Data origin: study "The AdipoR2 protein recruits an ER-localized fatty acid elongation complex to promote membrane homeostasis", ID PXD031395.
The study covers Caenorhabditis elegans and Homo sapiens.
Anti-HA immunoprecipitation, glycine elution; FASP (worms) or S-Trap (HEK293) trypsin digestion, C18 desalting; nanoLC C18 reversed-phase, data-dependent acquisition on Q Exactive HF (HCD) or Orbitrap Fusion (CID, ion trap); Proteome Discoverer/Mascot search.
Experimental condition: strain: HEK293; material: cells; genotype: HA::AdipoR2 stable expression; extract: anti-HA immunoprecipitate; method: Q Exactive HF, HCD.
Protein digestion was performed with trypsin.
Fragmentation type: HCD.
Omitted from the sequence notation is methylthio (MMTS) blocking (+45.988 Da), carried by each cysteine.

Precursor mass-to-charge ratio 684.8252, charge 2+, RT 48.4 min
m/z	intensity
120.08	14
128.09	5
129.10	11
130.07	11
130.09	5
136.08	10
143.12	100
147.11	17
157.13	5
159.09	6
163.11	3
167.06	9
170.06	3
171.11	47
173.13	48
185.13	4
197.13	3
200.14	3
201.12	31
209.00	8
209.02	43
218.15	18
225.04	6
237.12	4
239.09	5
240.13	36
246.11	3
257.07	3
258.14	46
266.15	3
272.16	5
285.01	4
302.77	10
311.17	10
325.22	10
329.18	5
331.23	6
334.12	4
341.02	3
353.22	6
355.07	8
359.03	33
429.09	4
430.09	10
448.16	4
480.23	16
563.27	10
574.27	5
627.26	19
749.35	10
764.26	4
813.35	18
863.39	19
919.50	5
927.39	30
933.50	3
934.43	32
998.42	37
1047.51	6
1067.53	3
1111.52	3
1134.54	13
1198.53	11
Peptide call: GISLANWM[Oxidation]CLAK
Confidence: 99%
Molecular formula: C59H97N15O16S3; Calculated mass: 1367.6400 Da; Precursor error: -3.0 ppm; Intensity explained: 66%; Cleavages seen: 10 of 11; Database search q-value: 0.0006; From protein: Lysozyme C (LYZ, P61626); Protein's organism: Homo sapiens
Marked peaks: 147.11 = y1 | 218.15 = y2 | 331.23 = y3 | 480.23 = y4 | 627.26 = y5 | 813.35 = y6 | 927.39 = y7 | 998.42 = y8 | 1111.52 = y9 | 1198.53 = y10 | 171.11 = b2 | 258.14 = b3 | 129.10 = y1-H2O | 130.09 = y1-NH3 | 200.14 = y2-H2O | 201.12 = y2-NH3 | 563.27 = y5-CH4SO | 749.35 = y6-CH4SO | 863.39 = y7-CH4SO | 934.43 = y8-CH4SO | 1047.51 = y9-CH4SO | 1134.54 = y10-CH4SO | 240.13 = b3-H2O | 353.22 = b4-H2O | 143.12 = a2 | 157.13 = int(LA-CO) | 185.13 = int(LA) | 272.16 = int(SLA) | 334.12 = int(WM[Oxidation]) | 448.16 = int(NWM[Oxidation]) | 159.09 = imm. W